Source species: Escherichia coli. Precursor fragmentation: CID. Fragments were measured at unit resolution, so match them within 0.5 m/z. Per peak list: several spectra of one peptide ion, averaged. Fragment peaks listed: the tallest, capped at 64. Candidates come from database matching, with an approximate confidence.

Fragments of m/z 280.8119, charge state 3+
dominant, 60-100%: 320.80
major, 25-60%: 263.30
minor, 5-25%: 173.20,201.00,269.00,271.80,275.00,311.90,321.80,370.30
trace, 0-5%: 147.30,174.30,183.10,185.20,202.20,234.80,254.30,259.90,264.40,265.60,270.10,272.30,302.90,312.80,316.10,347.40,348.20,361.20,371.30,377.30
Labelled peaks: y5^2 = 263.30, y6^2 +D = 320.80, y7^2 +V = 370.30, b2 +TV = 201.00, b3 +D = 316.10, y6-H2O^2 = 311.90, a2 = 173.20, precursor-H2O^3 = 275.00
Proposed peptide: TVDGPSHK
Assignment confidence: 99%
Lower-ranked matches: none
PTMs: none | Elemental formula: C35H57N11O13 | Theoretical neutral mass: 839.4137 Da | Source protein: Glyceraldehyde-3-phosphate dehydrogenase A (gapA, P0A9B2) | Residues: 185-192 | Organism: Escherichia coli | Order not shown by the fragments: G4-K8